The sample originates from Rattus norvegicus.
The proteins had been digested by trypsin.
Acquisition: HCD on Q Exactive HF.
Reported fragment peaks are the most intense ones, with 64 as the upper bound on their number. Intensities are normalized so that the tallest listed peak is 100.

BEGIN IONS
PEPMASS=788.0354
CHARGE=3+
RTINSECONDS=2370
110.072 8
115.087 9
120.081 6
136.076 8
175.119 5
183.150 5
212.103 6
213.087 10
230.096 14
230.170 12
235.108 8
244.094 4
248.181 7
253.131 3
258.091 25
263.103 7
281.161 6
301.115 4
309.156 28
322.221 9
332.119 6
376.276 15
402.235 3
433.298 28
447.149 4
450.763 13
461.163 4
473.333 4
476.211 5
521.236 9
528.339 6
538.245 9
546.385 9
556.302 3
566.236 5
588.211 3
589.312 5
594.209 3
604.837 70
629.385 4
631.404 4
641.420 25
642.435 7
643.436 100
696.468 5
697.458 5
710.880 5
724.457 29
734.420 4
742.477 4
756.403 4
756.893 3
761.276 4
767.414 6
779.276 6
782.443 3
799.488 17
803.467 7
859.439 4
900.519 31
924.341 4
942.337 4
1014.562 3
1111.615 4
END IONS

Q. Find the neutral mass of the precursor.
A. The value is 2361.084 Da, the product of (m/z − 1.00728) and 3.

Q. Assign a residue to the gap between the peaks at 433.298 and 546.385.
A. Between the peaks lies a gap of 113.087, matching leucine or isoleucine (L/I), for which the residue mass is 113.084.

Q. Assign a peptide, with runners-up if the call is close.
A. DFSEDQGYPDPPNPC(cam)PLGK(tmt) [almost certain, 99%]

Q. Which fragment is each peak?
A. immonium F 120.081 | immonium Y 136.076 | internal PN 212.103 | internal PD 213.087 | internal PC(cam)-CO 230.096 | tag ion 230.170 | a2 235.108 | internal DQ 244.094 | internal PC(cam) 258.091 | b2 263.103 | internal DQG 301.115 | internal PPN 309.156 | y4++ 322.221 | y1 376.276 | y5++ 402.235 | y2 433.298 | y6++ 450.763 | b4-H2O 461.163 | internal PDPPN 521.236 | y3 546.385 | internal PPNPC(cam) 566.236 | b5 594.209 | y9++ 604.837 | y4 643.436 | y11++ 710.880 | b7-H2O 761.276 | y5 803.467 | y6 900.519 | b8-H2O 924.341 | y7 1014.562 | y8 1111.615

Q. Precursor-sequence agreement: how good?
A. Calc. m/z 788.0335, error +2.4 ppm.

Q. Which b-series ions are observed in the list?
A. b2 and b5.

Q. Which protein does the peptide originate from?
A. Neuroendocrine protein 7B2 (Scg5, P27682), residues 104 to 122.

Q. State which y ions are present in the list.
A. y1, y2, y3, y4, y5, y6, y7, y8, y9 and y11.